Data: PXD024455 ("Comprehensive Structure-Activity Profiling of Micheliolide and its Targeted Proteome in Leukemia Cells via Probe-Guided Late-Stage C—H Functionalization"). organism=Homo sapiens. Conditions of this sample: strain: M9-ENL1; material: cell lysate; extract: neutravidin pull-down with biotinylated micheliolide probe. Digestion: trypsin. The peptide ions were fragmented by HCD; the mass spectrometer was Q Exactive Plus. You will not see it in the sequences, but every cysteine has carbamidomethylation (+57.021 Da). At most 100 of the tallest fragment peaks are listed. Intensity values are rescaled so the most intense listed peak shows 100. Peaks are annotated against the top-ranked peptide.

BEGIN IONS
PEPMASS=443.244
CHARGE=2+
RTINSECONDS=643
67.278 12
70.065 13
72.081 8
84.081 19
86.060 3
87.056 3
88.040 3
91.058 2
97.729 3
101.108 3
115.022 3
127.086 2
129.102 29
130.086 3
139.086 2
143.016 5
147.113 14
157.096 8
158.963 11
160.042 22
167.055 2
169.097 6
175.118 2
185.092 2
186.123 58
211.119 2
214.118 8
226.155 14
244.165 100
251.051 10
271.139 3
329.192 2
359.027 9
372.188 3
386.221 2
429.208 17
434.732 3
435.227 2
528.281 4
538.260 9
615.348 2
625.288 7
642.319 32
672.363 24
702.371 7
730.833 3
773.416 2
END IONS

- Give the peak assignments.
  244.165 y2, 186.123 a2, 642.319 b6, 129.102 y1-H2O, 672.363 y6, 84.081 imm. K-NH3, 429.208 GKQD internal, 147.113 y1, 226.155 y2-H2O, 70.065 imm. P, 214.118 b2, 72.081 imm. V, 157.096 VG internal, 625.288 b6-NH3, 434.732 prec-NH3 2+, 130.086 y1-NH3, 101.108 imm. K, 372.188 KQD internal, 87.056 a1, 88.040 imm. D, 271.139 b3, 615.348 y5, 386.221 y7 2+

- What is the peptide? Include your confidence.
  NVGKQDPK
Match confidence: 99%
Competing matches: none found

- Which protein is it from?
  26S proteasome non-ATPase regulatory subunit 14 (PSMD14, O00487), residues 274 to 281.

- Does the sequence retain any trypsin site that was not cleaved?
  After K4; 1 in total.

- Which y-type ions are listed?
  y1, y2, y5, y6 and y7.

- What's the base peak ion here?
  The ion y2 accounts for m/z 244.165: the last 2 residues (PK), charge 1+.